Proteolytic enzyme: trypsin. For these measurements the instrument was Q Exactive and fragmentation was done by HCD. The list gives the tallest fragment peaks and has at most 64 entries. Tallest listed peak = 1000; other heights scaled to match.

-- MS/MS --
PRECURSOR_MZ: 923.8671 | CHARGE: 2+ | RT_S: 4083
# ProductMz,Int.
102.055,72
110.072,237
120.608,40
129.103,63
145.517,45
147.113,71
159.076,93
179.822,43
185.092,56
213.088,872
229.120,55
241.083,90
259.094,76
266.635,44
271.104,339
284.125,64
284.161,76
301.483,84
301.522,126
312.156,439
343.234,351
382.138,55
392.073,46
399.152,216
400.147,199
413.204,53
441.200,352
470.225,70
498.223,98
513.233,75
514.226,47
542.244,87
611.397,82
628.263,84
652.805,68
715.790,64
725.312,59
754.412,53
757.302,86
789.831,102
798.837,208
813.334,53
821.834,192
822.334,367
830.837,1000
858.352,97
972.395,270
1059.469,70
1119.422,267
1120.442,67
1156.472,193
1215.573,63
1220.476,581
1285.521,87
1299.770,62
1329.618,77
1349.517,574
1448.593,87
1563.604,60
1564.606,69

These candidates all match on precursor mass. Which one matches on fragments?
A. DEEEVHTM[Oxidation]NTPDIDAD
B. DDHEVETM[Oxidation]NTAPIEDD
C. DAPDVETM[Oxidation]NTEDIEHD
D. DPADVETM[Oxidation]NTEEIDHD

The answer is DAPDVETM[Oxidation]NTEDIEHD, option C. How many b and y ions does each candidate match? 1 for A, 0 for B, 16 for C and 14 for D.

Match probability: 0.99
Ion assignments: 271.104 [y2], 400.147 [y3], 513.233 [y4], 628.263 [y5], 757.302 [y6], 858.352 [y7], 972.395 [y8], 1119.422 [y9], 1220.476 [y10], 1349.517 [y11], 1448.593 [y12], 1563.604 [y13], 830.837 [y14++], 284.125 [b3], 399.152 [b4], 498.223 [b5], 382.138 [y3-H2O], 1156.472 [y10-CH4SO], 1285.521 [y11-CH4SO], 715.790 [y12-H2O++], 798.837 [y14-CH4SO++], 821.834 [y14-H2O++], 822.334 [y14-NH3++], 159.076 [a2], 470.225 [a5], 185.092 [int. PD-CO], 213.088 [int. PD], 229.120 [int. VE], 312.156 [int. PDV], 441.200 [int. PDVE], 542.244 [int. PDVET], 102.055 [imm(E)], 110.072 [imm(H)], 1564.606 [y13 isotope]